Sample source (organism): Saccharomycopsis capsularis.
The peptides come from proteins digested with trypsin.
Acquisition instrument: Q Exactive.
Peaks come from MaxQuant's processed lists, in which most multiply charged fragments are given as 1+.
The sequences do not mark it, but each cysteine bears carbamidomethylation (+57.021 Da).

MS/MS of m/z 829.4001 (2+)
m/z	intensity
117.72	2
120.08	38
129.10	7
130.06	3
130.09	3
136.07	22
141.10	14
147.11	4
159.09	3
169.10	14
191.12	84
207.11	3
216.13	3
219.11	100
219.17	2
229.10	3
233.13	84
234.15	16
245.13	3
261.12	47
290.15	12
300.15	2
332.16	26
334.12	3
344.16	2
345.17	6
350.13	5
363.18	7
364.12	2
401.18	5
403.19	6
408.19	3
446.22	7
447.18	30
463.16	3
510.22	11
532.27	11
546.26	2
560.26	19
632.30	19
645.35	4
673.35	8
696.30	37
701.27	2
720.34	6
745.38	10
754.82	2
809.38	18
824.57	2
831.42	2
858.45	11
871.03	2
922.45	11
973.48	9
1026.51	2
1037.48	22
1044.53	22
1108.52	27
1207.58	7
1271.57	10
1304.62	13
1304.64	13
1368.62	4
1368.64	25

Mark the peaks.
mz,ion
147.11,y1
234.15,y2
363.18,y3
510.22,y4
696.30,y5
809.38,y6
1037.48,y8
1108.52,y9
1368.64,y11
720.34,y12(2+)
219.11,b2
290.15,b3
129.10,y1-18
130.09,y1-17
216.13,y2-18
345.17,y3-18
446.22,y4-64
632.30,y5-64
745.38,y6-64
1044.53,y9-64
546.26,y9-17(2+)
1304.64,y11-64
191.12,a2
141.10,internal AP-28
169.10,internal AP
233.13,internal PY-28
261.12,internal PY
300.15,internal ADL
332.16,internal APY
334.12,internal WM[Oxidation]
350.13,internal YAD
364.12,internal M[Oxidation]ES
403.19,internal APYA
447.18,internal PYAD
560.26,internal PYADL
673.35,internal PYADLI
120.08,imm. F
136.07,imm. Y
159.09,imm. W

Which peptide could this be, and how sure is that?
#1 AFAPYADLIWM[Oxidation]ESK (0.99)

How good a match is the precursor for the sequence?
We calculate m/z 829.4002, so the error is -0.1 ppm.